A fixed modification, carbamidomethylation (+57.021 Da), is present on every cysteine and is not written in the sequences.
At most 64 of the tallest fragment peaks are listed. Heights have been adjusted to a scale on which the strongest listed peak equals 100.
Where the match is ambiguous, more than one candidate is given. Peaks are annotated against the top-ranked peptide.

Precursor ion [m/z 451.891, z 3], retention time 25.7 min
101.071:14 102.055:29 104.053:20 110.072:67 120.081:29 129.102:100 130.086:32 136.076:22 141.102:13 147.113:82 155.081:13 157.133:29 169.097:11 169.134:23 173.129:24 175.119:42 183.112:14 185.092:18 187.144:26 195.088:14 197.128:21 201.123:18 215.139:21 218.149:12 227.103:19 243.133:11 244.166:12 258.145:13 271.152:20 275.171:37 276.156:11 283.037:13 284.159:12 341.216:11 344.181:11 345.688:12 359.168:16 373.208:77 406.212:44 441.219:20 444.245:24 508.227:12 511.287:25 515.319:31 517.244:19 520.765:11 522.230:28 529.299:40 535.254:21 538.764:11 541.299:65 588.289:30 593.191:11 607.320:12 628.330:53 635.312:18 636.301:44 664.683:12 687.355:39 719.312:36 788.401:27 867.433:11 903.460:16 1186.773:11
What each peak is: [(147.113, "y1 +K"), (218.149, "y2 +A"), (275.171, "y3 +G"), (406.212, "y4 +M"), (535.254, "y5 +E"), (636.301, "y6 +T"), (903.460, "y9 +GPL"), (520.765, "y10(2+) +H"), (508.227, "b5"), (129.102, "y1-18"), (130.086, "y1-17"), (201.123, "y2-17"), (258.145, "y3-17"), (517.244, "y5-18"), (344.181, "int(LTE)"), (101.071, "Q immonium"), (102.055, "E immonium"), (104.053, "M immonium"), (110.072, "H immonium")]
Putative peptide: NQAHGPLTEMGAK [near certain, 99%]
Modified residues: none
Formula: C56H92N18O19S
Theoretical neutral mass: 1352.6507 Da
Bond coverage: 9 of 12
From protein: Cytochrome P450 family 27 subfamily A member 3 (si:dkey-91i10.3, A0A671XTZ6)
Residues: 140-152
Species: Sparus aurata
Precursor neutral mass: 1352.651 Da
Further peaks fit a co-eluting peptide: GKLETPVSPAPEK (3+), giving y2 276.156, y3 373.208, y4 444.245, b5 529.299, y5 541.299, y6 628.330

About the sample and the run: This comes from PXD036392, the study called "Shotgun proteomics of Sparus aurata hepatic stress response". The biological material was derived from Sparus aurata. Label-free shotgun proteomics of gilthead seabream liver to characterise the hepatic stress response. Three separate trials (overcrowding, repeated net handling with air exposure, and hypoxia) each compared a control group with a challenged group in triplicate tanks, with two fish sampled per tank. Sample conditions: material: liver; trial: net handling; time: 45 days. Digestion: trypsin. For these measurements the instrument was Q Exactive.